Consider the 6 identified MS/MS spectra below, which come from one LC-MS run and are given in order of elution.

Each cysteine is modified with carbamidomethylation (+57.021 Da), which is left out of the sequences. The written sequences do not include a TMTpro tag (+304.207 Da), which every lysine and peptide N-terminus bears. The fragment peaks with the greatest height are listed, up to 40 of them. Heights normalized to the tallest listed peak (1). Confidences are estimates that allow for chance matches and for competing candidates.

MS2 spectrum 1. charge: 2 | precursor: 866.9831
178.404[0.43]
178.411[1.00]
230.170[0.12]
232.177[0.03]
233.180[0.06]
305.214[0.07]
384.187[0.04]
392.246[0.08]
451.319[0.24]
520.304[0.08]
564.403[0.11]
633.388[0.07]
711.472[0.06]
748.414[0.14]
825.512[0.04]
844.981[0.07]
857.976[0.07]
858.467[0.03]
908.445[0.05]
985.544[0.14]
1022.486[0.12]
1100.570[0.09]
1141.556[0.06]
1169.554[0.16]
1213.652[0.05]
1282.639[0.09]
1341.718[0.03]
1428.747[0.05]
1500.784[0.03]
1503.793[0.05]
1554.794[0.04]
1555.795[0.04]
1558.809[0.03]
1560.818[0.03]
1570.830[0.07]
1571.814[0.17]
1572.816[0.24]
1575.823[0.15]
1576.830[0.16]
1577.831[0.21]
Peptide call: SQLDCNFLK (confidence 99%)
Peaks accounted for:
305.214: cleaved tag
392.246: b1
451.319: y1
520.304: b2
564.403: y2
633.388: b3
711.472: y3
748.414: b4
825.512: y4
857.976: parent-H2O++
858.467: parent-NH3++
908.445: b5
985.544: y5
1022.486: b6
1100.570: y6
1141.556: a7
1169.554: b7
1213.652: y7
1282.639: b8
1341.718: y8

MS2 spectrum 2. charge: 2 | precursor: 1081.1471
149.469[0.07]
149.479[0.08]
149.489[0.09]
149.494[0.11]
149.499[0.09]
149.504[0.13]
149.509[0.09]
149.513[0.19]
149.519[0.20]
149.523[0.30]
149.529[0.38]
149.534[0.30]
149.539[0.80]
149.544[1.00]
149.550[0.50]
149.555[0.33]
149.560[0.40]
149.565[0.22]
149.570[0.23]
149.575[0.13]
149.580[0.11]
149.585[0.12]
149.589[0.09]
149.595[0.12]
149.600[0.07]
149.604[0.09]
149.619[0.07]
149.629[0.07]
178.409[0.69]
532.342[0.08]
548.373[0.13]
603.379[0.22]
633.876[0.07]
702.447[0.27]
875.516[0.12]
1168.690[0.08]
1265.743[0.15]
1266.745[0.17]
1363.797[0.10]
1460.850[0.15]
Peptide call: VQAVPPPPPVPTEPK (confidence 90%)
Peaks accounted for:
532.342: b2
548.373: y2
603.379: b3
702.447: b4
875.516: y5
1168.690: y8
1265.743: y9
1266.745: y9 M+1

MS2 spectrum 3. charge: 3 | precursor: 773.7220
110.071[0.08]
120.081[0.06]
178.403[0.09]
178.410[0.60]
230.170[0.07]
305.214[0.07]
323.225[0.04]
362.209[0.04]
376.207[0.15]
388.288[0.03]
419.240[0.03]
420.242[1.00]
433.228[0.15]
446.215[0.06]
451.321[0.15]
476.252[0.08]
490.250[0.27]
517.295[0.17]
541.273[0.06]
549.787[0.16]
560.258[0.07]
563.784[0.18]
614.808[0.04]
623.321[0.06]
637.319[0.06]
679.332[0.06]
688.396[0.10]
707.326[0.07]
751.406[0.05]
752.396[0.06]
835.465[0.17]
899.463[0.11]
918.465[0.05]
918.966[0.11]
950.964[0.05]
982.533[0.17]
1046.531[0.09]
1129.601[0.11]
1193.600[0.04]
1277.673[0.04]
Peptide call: DPPHNNFFFFD(-h2o)GM(ox)K (confidence 90%)
Peaks accounted for:
110.071: imm H
120.081: imm F
305.214: cleaved tag
376.207: b4++
420.242: b1
433.228: b5++
446.215: int PPHN
451.321: y1
490.250: b6++
517.295: b2
560.258: int PPHNN
563.784: b7++
637.319: b8++
688.396: y4-CH4SO
707.326: int PPHNNF
751.406: b4
752.396: y4
835.465: y5-CH4SO
899.463: y5
982.533: y6-CH4SO
1046.531: y6
1129.601: y7-CH4SO
1193.600: y7

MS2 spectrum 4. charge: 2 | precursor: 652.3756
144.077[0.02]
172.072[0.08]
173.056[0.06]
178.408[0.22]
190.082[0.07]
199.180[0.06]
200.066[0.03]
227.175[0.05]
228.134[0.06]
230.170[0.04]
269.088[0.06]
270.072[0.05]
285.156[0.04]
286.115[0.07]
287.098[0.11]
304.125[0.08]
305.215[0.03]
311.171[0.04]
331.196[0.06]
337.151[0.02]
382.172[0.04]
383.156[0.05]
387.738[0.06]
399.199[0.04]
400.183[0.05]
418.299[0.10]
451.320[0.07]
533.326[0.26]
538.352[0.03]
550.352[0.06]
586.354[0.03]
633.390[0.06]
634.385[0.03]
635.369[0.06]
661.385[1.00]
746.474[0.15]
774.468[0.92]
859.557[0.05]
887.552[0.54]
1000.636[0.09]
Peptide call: LDQILLNGN (confidence 90%)
Peaks accounted for:
172.072: y2-H2O
173.056: y2-NH3
190.082: y2
199.180: int IL-CO
227.175: int IL
228.134: int LN
285.156: int LNG
286.115: y3-H2O
287.098: y3-NH3
304.125: y3
305.215: cleaved tag
399.199: y4-H2O
400.183: y4-NH3
418.299: b1
533.326: b2
633.390: a3
661.385: b3
746.474: a4
774.468: b4
859.557: a5
887.552: b5
1000.636: b6

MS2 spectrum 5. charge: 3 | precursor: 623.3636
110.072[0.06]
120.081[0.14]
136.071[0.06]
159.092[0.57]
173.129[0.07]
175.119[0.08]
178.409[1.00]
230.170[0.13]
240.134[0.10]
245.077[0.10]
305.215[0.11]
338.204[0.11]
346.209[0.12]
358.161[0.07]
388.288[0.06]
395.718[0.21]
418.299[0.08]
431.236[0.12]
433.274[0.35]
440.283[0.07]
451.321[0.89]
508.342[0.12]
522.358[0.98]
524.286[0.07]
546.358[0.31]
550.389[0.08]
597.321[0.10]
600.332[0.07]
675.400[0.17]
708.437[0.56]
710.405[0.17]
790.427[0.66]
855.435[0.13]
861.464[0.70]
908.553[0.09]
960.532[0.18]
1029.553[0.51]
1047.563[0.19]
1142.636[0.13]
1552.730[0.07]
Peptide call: QIEDAVSLWAK (confidence 99%)
Peaks accounted for:
159.092: imm W
245.077: int ED
305.215: cleaved tag
346.209: y3-NH3++
358.161: int IED
433.274: b1
451.321: y1
522.358: y2
546.358: b2
675.400: b3
708.437: y3
790.427: b4
861.464: b5
908.553: y5
960.532: b6
1029.553: b7-H2O
1047.563: b7
1142.636: b8-H2O

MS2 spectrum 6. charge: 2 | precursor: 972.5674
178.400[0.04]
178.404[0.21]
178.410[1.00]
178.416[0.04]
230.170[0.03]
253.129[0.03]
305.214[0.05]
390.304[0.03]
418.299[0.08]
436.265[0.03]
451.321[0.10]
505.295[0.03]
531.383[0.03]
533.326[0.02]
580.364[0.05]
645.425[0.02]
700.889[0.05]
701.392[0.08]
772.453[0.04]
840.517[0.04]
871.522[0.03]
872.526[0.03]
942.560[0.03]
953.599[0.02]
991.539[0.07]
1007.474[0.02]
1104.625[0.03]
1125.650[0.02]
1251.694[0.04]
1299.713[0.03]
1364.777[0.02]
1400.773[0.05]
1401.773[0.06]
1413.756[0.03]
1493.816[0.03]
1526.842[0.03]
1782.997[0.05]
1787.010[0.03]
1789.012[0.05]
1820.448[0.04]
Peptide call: LINSSGDIFLEK (confidence 99%)
Peaks accounted for:
305.214: cleaved tag
390.304: a1
418.299: b1
451.321: y1
531.383: b2
580.364: y2
645.425: b3
840.517: y4
953.599: y5
991.539: b7
1104.625: b8
1125.650: y7
1251.694: b9
1299.713: y9
1364.777: b10
1413.756: y10
1493.816: b11
1526.842: y11

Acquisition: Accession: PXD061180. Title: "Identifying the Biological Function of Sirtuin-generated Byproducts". Source organism: Homo sapiens. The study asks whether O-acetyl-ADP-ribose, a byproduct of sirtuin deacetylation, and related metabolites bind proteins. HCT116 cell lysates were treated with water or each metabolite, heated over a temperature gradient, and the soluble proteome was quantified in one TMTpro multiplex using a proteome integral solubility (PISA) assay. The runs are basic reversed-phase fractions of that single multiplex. The sample: strain: HCT116; material: cell lysate; extract: soluble fraction after 48-58 °C heat gradient; multiplexed treatments: water control, O-acetyl-ADP-ribose, ADP-ribose, nicotinamide, NAD, AMP (1 mM each). Digest: trypsin. Acquisition: HCD on Orbitrap Fusion Lumos.